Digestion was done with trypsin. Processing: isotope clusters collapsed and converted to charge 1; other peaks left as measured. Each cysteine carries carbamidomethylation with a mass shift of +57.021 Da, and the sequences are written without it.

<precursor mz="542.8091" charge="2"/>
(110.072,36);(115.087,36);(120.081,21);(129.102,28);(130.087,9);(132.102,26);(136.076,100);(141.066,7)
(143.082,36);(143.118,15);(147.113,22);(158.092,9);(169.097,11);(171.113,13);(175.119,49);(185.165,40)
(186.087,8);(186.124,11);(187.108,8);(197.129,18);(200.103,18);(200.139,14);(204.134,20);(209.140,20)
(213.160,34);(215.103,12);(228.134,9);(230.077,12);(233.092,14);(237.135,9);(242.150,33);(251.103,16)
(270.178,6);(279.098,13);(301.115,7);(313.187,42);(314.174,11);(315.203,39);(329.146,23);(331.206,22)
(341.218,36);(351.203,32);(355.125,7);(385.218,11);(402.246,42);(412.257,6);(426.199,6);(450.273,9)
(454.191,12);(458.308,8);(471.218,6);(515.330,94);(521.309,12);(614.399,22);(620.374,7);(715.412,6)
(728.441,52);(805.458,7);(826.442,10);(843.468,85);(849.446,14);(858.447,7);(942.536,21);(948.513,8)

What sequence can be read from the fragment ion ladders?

Precursor m/z 542.8091, charge 2+, neutral mass 1083.604 Da.

y ladder (C-terminus first), start = water + proton (19.018):
y1 175.119: +156.101 = R
y ion 331.206: +156.087 = tentatively R, or G + V, order unknown
y ion 402.246: +71.040 = A
y ion 515.330: +113.084 = L/I
y ion 614.399: +99.069 = V
y ion 728.441: +114.042 = N
y ion 843.468: +115.027 = D
y ion 942.536: +99.068 = V
Subtracting the last y ion from MH+: 142.07 = a mass that would fit A + A

Stepping through the b ions from the N-terminus, beginning from a proton (1.007):
b2 143.082: +142.075 = a mass that would fit A + A
b3 242.150: +99.068 = V
b5 471.218: +229.068 = tentatively D + N, order unknown

Putting the steps together: <142.075>VDNVLA<156.087>R. This is not a full sequence. L = Leu or Ile.

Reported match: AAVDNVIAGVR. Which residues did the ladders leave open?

142.075 Da is AA, whose residues add up to 142.074.
156.087 Da is GV, whose residues add up to 156.090.
Calculated mass 1083.604 Da; observed 1083.604 Da.

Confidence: almost certain, 99%
Assignments: y5 (515.330); y8 (843.468); y7 (728.441); y1 (175.119); y4 (402.246); int VIAG (341.218); a2 (115.087); b2 (143.082); b3 (242.150); int VDN (329.146); y3 (331.206); y6 (614.399); y9 (942.536); b5-NH3 (454.191); y4-NH3 (385.218); y8-NH3 (826.442); int AGV (228.134); y1-NH3 (158.092); b5 (471.218)